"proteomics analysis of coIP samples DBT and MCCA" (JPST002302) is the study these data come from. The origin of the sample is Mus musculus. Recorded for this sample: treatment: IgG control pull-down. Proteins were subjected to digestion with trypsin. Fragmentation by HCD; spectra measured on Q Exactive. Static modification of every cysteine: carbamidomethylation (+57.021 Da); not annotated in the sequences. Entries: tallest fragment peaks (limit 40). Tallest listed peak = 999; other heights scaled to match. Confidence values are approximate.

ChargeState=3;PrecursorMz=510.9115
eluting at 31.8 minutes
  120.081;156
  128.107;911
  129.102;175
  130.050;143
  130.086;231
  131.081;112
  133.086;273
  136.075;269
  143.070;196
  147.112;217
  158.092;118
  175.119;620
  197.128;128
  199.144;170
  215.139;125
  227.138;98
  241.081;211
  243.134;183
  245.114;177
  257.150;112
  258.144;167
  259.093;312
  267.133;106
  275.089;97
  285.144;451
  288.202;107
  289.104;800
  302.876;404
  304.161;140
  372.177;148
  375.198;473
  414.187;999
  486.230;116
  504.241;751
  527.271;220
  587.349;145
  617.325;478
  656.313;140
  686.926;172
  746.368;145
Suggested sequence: [+42.0106]-IEELEEEIEAER - low, 45% / [+42.0106]-IEELEEELEAER - low, 45%
These differ only by I and L, which have the same mass.
Observed mass: 1529.713 Da
Assigned peaks, assuming the first: 128.11: a1, 158.09: y1-NH3, 175.12: y1, 215.14: int(EL-CO), 241.08: int(EE-H2O), 243.13: int(EL), 257.15: a2, 259.09: int(EE), 267.13: b2-H2O, 285.14: b2, 304.16: y2, 372.18: int(EEL), 375.20: y3, 414.19: b3, 486.23: y4-H2O, 504.24: y4, 527.27: b4, 617.33: y5, 656.31: b5, 746.37: y6